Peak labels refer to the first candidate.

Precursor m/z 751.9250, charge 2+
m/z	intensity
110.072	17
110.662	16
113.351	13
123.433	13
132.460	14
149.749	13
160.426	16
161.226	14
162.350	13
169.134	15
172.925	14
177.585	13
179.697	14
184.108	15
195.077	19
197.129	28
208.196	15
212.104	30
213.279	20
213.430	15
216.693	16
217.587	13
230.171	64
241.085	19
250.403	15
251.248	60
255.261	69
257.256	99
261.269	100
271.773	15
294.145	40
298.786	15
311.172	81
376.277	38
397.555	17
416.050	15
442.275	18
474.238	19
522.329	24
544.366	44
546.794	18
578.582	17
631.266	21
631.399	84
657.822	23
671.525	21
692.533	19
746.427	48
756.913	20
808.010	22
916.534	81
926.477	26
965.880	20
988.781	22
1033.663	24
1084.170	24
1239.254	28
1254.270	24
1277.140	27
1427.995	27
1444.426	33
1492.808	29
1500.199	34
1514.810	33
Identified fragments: 631.399 (y4), 916.534 (y7), 311.172 (b3), 230.171 (cleaved tag), 746.427 (y5), 544.366 (y3), 294.145 (b3-NH3), 376.277 (y1), 212.104 (b2), 195.077 (b2-NH3), 474.238 (b4), 184.108 (a2)
Best match: NPVYIGLDSPAK[+229.1629] (almost certain, 99%)
Chemical formula: C66[13C]4H112N15[15N]O20
Calculated mass: 1501.8343 Da
Precursor mass error: +0.7 ppm
Bonds covered: 8 of 11
Protein match: Band 7 domain-containing protein (MGAL_10B077415, A0A8B6D7Q7)
Organism: Mytilus galloprovincialis

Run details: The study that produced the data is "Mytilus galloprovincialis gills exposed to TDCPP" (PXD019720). The sample material stems from Mytilus galloprovincialis. Digested with trypsin. Acquired on LTQ Orbitrap Elite.